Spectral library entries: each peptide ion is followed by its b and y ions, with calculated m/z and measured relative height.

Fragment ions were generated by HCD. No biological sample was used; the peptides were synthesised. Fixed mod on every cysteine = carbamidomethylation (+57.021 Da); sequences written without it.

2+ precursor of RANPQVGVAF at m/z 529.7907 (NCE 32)
166.086 643 = y_1
237.123 505 = y_2
284.154 203 = b_5++
333.688 211 = b_6++
336.192 6 = y_3
342.188 134 = b_3
362.198 367 = b_7++
393.213 5 = y_4
411.733 42 = b_8++
439.241 9 = b_4
447.251 54 = b_9++
492.282 8 = y_5
567.300 409 = b_5
666.368 237 = b_6
717.393 8 = y_7
723.390 999 = b_7
822.458 677 = b_8
893.495 256 = b_9

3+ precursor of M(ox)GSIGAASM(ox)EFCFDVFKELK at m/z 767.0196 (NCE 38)
147.113 357 = y_1
205.064 999 = b_2
260.197 232 = y_2
292.096 293 = b_3
389.239 134 = y_3
513.287 45 = y_8++
517.334 231 = y_4
604.276 52 = b_7
664.403 290 = y_5
763.471 136 = y_6
878.498 145 = y_7
1025.567 199 = y_8
1185.597 238 = y_9
1332.666 123 = y_10
1461.708 69 = y_11

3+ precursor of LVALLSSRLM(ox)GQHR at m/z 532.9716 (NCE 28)
175.119 22 = y_1
213.160 176 = b_2
284.197 98 = b_3
397.281 28 = b_4
457.243 8 = y_7++
497.258 4 = y_4
500.759 30 = y_8++
510.365 6 = b_5
544.275 199 = y_9++
600.817 278 = y_10++
657.359 196 = y_11++
692.878 999 = y_12++
742.412 79 = y_13++
757.377 3 = y_6

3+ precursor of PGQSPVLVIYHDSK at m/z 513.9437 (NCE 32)
147.113 103 = y_1
155.081 110 = b_2
234.145 429 = y_2
243.619 17 = y_4++
283.140 308 = b_3
325.151 99 = y_5++
349.172 231 = y_3
370.172 628 = b_4
381.693 119 = y_6++
431.227 132 = y_7++
467.225 284 = b_5
486.231 526 = y_4
487.769 56 = y_8++
537.303 18 = y_9++
566.293 999 = b_6
585.830 81 = y_10++
649.294 949 = y_5
653.843 25 = b_12++
679.377 688 = b_7
721.886 83 = y_13++
762.378 992 = y_6
778.446 269 = b_8
861.446 746 = y_7
891.530 30 = b_9
974.531 362 = y_8
1073.599 59 = y_9
1170.652 85 = y_10
1257.684 19 = y_11

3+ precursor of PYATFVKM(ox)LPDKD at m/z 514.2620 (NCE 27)
134.045 77 = y_1
237.613 12 = y_4++
261.123 433 = b_2
262.140 243 = y_2
332.160 223 = b_3
367.673 35 = y_6++
377.167 55 = y_3
404.224 14 = b_7++
431.721 132 = y_7++
433.208 127 = b_4
474.219 549 = y_4
477.741 73 = b_8++
481.255 63 = y_8++
534.283 144 = b_9++
554.789 131 = y_9++
580.277 211 = b_5
582.810 16 = b_10++
587.304 163 = y_5
605.313 232 = y_10++
640.323 156 = b_11++
640.831 999 = y_11++
679.345 174 = b_6
704.371 22 = b_12++
722.363 799 = y_12++
734.339 188 = y_6
807.440 159 = b_7
862.434 140 = y_7
954.475 20 = b_8
961.502 45 = y_8
1067.559 24 = b_9
1108.571 27 = y_9
1209.618 15 = y_10